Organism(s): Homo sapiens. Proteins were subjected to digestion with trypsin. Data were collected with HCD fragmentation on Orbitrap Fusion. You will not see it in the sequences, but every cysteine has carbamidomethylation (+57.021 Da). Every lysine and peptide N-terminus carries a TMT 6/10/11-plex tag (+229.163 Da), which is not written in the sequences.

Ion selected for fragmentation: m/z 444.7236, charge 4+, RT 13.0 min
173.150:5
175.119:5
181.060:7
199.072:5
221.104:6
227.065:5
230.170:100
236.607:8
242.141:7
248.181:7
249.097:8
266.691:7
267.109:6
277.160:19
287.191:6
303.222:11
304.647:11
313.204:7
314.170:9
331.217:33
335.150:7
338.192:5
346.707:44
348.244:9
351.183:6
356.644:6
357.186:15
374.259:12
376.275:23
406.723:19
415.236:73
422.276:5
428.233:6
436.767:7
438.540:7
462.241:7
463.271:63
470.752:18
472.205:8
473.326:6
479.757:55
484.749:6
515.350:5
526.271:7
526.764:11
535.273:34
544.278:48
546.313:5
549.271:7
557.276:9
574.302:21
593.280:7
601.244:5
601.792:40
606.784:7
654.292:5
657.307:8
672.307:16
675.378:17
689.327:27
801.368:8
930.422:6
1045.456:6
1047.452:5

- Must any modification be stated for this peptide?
  None.

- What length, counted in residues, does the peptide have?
  It contains 10 residues.

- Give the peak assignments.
  376.28 (y1), 266.69 (y2^2), 346.71 (y3^2), 415.24 (y4^2), 277.16 (y4^3), 479.76 (y5^2), 544.28 (y6^2), 601.79 (y7^2), 331.22 (b1), 574.30 (b3), 689.33 (b4), 515.35 (y2-NH3), 675.38 (y3-NH3), 338.19 (y3-NH3^2), 406.72 (y4-NH3^2), 470.75 (y5-H2O^2), 535.27 (y6-H2O^2), 593.28 (y7-NH3^2), 657.31 (y8-NH3^2), 428.23 (b2-H2O), 557.28 (b3-NH3), 672.31 (b4-NH3), 303.22 (a1), 546.31 (a3), 249.10 (internal EH-H2O), 267.11 (internal EH), 230.17 (intact tag)

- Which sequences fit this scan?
  * TDQDEEHCRK [confident, 99%]

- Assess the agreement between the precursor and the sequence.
  The calculated m/z comes out at 444.7241, for an error of -1.2 ppm.

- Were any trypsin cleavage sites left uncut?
  1: after R9.

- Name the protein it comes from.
  Proteasomal ubiquitin receptor ADRM1 (ADRM1, Q16186), residues 114 to 123.